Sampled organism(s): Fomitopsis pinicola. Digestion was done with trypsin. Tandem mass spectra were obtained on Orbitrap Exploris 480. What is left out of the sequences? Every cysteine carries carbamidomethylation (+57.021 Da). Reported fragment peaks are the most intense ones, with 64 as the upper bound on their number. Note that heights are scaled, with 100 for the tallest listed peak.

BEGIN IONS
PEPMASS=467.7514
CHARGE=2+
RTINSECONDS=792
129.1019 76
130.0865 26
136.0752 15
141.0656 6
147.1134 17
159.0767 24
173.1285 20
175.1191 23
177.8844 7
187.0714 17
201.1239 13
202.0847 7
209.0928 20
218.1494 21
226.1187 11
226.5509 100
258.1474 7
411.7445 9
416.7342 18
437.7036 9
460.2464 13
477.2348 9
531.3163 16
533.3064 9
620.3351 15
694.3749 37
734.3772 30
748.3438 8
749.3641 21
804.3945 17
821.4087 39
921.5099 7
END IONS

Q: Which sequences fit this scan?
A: {"LSNSSGTLR": "secure, 99%"}

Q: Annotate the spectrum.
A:
173.1285: a2
175.1191: y1
201.1239: b2
258.1474: y5-H2O++
533.3064: y5
620.3351: y6
734.3772: y7
804.3945: y8-NH3
821.4087: y8

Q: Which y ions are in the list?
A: y1, y5, y6, y7 and y8.